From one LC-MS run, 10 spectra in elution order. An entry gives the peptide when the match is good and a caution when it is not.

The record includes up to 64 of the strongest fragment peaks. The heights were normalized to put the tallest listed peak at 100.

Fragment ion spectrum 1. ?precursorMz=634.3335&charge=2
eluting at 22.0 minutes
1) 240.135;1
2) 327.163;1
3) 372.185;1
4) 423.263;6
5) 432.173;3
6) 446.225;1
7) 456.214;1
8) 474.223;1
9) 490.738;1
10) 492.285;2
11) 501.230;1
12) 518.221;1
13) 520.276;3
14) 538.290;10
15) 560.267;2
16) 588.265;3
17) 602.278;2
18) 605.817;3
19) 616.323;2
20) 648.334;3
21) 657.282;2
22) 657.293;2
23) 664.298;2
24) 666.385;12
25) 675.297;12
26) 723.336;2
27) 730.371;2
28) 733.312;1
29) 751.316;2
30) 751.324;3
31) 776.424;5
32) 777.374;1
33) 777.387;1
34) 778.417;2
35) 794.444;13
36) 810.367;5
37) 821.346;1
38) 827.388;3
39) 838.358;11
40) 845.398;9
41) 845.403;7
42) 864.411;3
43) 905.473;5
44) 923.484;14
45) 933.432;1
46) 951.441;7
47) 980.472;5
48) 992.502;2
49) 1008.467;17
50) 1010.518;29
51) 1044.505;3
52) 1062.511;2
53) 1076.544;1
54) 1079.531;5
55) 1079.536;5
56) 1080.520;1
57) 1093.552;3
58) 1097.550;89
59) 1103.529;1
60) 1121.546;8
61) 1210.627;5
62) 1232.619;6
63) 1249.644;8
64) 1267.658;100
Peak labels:
423.26	y3 +YIK
538.29	y4 +D
666.39	y5 +K
794.44	y6 +Q
923.48	y7 +E
1010.52	y8 +S
1097.55	y9 +S
1210.63	y10 +I
605.82	y10^2+
474.22	b5
602.28	b6 +Q
730.37	b7 +K
845.40	b8 +D
1008.47	b9 +Y
1121.55	b10 +I
520.28	y4-H2O
776.42	y6-H2O
905.47	y7-H2O
992.50	y8-H2O
1079.54	y9-H2O
1080.52	y9-NH3
240.14	b3-H2O
327.16	b4-H2O
456.21	b5-H2O
827.39	b8-H2O
1103.53	b10-H2O
446.23	a5
980.47	a9
1093.55	a10
1267.66	parent
432.17	int SSEQ
501.23	int EQKD
Ranking: {"GISSEQKDYIK": "99%"}
Cleavages seen: 10 of 10; Protein: Uncharacterized protein (D1631_16505, A0A3M7TJF5); Residues: 41-51; Neutral mass: 1266.652 Da

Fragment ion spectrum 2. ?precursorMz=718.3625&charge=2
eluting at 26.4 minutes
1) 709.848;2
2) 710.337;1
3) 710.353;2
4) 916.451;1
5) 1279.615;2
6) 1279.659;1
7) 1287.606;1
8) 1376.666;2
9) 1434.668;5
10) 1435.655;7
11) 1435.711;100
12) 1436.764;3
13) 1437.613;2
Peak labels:
916.45	y7
1279.62	y10 +HPE
709.85	parent-NH3^2+
1435.71	parent
710.35	parent-NH3^2+ M+1
Ranking: {"RHPEPEWLSER": "60%", "something else": "40%"}
Neutral mass: 1434.710 Da

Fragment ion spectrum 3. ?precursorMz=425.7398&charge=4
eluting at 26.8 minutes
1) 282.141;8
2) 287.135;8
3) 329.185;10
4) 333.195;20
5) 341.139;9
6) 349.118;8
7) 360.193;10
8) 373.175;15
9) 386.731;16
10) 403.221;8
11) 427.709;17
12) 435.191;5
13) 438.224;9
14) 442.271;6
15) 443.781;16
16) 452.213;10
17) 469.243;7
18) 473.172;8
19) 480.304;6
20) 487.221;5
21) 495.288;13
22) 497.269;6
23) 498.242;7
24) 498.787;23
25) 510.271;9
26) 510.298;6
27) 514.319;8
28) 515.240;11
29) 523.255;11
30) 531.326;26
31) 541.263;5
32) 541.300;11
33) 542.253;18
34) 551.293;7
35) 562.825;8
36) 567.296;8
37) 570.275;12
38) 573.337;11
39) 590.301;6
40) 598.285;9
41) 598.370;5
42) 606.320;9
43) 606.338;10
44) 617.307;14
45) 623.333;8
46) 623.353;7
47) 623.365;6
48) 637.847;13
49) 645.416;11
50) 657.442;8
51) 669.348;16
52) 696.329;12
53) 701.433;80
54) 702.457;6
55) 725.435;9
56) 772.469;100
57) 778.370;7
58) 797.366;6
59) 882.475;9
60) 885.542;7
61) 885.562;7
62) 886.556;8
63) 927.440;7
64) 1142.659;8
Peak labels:
531.33	y4
701.43	y6 +GL
772.47	y7 +A
386.73	y7^2+
885.54	y8 +I
1142.66	y11 +AGE
287.14	y2-NH3
498.79	y9-H2O^2+
562.83	y11-H2O^2+
541.26	b5-NH3
797.37	b8-H2O
329.19	int KEA
Ranking: {"QATKEAGEIAGLKVER": "90%"}
Cleavages seen: 5 of 15; Protein: Chaperone protein DnaK (dnaK, A0A3M7LBM4); Residues: 150-165; Neutral mass: 1698.930 Da

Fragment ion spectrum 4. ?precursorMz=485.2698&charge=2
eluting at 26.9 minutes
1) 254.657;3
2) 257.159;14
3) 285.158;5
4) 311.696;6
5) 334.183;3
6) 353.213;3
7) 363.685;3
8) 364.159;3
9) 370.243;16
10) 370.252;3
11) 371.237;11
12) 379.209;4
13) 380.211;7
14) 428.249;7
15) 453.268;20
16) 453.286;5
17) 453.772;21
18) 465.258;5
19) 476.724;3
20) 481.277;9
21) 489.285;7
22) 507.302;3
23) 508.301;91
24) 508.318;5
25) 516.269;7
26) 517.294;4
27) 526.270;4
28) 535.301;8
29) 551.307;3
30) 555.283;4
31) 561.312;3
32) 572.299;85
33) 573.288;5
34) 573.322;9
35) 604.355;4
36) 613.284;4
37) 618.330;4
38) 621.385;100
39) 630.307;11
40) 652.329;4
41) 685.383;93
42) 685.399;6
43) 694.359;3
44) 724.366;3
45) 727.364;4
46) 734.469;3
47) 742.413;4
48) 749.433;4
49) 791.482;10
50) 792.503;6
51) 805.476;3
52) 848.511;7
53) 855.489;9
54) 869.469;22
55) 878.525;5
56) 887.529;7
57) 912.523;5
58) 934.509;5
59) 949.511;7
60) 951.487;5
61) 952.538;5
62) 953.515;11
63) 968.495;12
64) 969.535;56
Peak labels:
572.30	y4
685.38	y5 +L
855.49	y7 +GI
428.25	y7^2+
285.16	b4
535.30	b6 +LH
508.30	y4-CH4SO
621.39	y5-CH4SO
734.47	y6-CH4SO
848.51	y8-CH4SO
517.29	b6-H2O
257.16	a4
507.30	a6
453.27	parent-CH4SO^2+
969.54	parent
453.77	parent-CH4SO^2+ M+1
Ranking: {"GGGILHM(ox)LR": "99%"}
Cleavages seen: 4 of 8; Neutral mass: 968.525 Da

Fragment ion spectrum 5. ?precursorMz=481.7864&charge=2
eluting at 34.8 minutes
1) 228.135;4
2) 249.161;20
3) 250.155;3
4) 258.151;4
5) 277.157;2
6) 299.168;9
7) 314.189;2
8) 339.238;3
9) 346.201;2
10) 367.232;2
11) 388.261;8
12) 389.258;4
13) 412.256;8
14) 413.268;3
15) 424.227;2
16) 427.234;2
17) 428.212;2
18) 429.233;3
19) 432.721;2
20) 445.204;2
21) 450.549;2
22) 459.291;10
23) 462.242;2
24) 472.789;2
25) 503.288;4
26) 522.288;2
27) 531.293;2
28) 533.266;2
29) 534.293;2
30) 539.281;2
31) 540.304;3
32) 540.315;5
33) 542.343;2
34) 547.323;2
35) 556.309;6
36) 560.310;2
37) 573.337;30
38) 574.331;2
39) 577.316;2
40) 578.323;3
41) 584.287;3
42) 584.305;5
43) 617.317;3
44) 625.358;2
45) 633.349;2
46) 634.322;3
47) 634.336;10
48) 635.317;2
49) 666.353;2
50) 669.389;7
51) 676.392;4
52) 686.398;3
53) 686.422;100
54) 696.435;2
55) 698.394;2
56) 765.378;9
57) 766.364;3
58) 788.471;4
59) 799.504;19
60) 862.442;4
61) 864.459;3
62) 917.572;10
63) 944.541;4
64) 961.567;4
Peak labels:
388.26	y3 +LQK
459.29	y4 +A
573.34	y5 +N
686.42	y6 +I
799.50	y7 +I
277.16	b2 +YI
556.31	y5-NH3
669.39	y6-NH3
249.16	a2
472.79	parent-H2O^2+
228.14	int IN
412.26	int IINA
427.23	int NALQ
Ranking: {"YIINALQK": "99%"}
Cleavages seen: 5 of 7; Protein: Histidine--tRNA ligase (hisS, A0A3M7TGE1); Residues: 22-29; Neutral mass: 961.558 Da

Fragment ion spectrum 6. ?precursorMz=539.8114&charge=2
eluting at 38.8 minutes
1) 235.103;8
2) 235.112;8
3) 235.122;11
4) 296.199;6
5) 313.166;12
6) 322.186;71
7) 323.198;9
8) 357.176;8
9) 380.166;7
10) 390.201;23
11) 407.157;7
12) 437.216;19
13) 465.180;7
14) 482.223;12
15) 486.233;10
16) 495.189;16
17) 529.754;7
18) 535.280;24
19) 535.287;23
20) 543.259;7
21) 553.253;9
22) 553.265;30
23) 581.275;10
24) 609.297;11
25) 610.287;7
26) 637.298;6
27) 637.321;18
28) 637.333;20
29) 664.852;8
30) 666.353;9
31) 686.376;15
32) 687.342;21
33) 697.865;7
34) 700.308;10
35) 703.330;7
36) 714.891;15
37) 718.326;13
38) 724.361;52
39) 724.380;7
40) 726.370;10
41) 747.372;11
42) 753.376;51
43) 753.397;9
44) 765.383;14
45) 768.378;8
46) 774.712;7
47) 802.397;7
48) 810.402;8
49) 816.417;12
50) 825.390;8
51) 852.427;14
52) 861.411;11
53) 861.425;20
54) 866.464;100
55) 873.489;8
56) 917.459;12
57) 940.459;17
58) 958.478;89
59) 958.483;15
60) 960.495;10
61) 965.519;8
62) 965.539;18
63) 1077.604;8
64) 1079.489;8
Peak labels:
390.20	y3 +NEK
553.27	y4 +Y
666.35	y5 +L
753.38	y6 +S
866.46	y7 +L
965.54	y8 +V
407.16	int YNE
Ranking: {"IVLSLYNEK": "99%"}
Cleavages seen: 6 of 8; Protein: starch synthase (D1631_15570, A0A3M7LAJ4); Residues: 171-179; Neutral mass: 1077.608 Da

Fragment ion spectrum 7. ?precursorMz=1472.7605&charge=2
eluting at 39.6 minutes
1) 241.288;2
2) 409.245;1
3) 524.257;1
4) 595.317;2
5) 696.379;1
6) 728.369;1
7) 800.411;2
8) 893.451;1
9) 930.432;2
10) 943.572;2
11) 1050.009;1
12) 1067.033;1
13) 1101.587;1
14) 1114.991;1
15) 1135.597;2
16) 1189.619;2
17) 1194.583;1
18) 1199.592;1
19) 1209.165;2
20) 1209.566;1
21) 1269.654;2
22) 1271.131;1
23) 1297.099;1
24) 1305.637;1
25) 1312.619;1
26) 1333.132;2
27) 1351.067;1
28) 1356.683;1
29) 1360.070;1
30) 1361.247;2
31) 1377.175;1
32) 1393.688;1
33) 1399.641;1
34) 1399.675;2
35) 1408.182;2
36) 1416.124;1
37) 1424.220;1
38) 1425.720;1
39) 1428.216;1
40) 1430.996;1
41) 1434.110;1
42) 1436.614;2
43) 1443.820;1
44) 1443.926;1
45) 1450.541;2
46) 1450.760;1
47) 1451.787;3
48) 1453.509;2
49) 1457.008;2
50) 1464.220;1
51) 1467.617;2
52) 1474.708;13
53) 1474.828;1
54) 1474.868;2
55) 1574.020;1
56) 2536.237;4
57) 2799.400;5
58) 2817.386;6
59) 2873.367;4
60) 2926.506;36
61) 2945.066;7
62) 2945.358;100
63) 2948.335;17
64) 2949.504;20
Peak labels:
409.25	y3 +YVK
595.32	y5 +AD
1209.57	y11
1450.76	y13 +IK
2536.24	b22
1399.68	b24^2+ +YV
1464.22	parent-NH3^2+
Ranking: {"FYKENTLVHQSFIKDANQSVADYVK": "60%", "something else": "40%"}
Neutral mass: 2943.506 Da

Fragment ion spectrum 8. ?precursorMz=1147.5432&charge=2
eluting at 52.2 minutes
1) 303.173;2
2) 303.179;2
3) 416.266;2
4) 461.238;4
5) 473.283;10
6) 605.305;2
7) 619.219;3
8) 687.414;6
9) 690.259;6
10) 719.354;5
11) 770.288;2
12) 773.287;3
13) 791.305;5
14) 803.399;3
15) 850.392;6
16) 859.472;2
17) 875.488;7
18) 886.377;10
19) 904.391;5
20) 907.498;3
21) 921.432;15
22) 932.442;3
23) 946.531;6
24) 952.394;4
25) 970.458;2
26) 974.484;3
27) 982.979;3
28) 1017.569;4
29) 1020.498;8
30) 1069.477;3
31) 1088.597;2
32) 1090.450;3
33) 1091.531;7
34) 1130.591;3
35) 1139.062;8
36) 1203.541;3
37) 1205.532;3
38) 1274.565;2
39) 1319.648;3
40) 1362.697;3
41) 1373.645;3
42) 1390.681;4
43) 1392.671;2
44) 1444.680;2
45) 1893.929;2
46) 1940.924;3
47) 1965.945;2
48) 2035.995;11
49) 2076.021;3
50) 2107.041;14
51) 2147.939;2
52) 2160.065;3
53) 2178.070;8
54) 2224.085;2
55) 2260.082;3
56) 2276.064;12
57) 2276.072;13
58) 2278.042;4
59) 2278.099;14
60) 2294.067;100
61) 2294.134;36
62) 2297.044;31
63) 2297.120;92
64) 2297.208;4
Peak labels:
605.31	y5
719.35	y6 +N
850.39	y7 +M
921.43	y8 +A
1020.50	y9 +V
1091.53	y10 +A
1319.65	y12 +DL
1390.68	y13 +A
619.22	b6
690.26	b7 +A
791.31	b8 +T
904.39	b9 +I
1090.45	b11 +AD
1203.54	b12 +L
1274.57	b13 +A
1373.65	b14 +V
1444.68	b15 +A
2147.94	b21
773.29	b8-H2O
886.38	b9-H2O
2294.07	parent
Ranking: {"SGETEDATIADLAVAMNC(cam)GQIK": "99%"}
Cleavages seen: 13 of 21; Protein: Enolase (eno, A0A3M7TCH9); Residues: 370-391; Neutral mass: 2293.072 Da

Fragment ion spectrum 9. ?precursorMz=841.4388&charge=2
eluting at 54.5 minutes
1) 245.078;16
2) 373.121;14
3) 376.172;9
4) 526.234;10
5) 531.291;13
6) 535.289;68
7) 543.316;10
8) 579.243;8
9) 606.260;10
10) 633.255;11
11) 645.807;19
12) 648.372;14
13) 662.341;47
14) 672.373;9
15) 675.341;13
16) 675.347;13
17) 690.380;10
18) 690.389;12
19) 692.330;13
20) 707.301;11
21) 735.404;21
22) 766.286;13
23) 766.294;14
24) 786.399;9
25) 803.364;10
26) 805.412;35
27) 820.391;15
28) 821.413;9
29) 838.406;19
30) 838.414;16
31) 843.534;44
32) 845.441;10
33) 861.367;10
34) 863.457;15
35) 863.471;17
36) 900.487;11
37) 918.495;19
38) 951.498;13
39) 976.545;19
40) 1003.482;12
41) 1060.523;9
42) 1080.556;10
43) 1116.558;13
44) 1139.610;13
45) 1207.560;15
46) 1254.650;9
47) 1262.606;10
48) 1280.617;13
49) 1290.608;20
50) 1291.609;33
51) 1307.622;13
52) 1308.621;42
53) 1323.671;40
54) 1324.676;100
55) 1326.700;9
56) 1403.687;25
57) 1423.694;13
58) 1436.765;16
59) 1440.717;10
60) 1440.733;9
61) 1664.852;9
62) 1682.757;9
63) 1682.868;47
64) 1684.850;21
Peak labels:
531.29	y4
675.35	y6 +GS
838.41	y7 +Y
951.50	y8 +I
1323.67	y11 +PFQ
662.34	y11^2+
1436.77	y12 +L
820.39	y7-H2O
Ranking: {"GTSLPFQIYGSPWTK": "90%"}
Cleavages seen: 6 of 14; Protein: DUF1343 domain-containing protein (D1632_07455, A0A3M7LBT8); Residues: 274-288; Neutral mass: 1680.863 Da
Another precursor seems to contribute: EIWDYIQSLPQYK/2 at m/z 841.93, with y4 535.29, y5 648.37, b5 707.30, y6 735.40, y7 863.46, y8 976.55, y9 1139.61, y11 1440.72

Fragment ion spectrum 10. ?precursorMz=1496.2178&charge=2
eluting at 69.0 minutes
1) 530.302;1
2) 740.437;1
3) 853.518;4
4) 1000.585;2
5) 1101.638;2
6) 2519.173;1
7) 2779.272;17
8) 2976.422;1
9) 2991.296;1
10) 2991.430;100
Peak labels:
2519.17	y23
2779.27	y25 +PY
530.30	b5
740.44	b7 +PL
853.52	b8 +L
1000.59	b9 +F
1101.64	b10 +T
2991.43	parent
Ranking: {"LVPYGPLLFTPAMMGVNYGQAC(cam)FEGMK": "90%"}
Cleavages seen: 7 of 26; Neutral mass: 2990.421 Da

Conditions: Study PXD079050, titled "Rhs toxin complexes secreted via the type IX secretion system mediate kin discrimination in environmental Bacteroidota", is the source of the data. The sample is from Chryseobacterium nematophagum. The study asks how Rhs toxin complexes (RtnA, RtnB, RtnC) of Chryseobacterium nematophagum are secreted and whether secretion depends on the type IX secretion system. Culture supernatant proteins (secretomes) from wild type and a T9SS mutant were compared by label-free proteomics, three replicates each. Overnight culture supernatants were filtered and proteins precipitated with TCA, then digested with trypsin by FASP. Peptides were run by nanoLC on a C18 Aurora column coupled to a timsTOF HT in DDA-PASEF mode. Digestion enzyme: trypsin. These spectra were measured on timsTOF HT.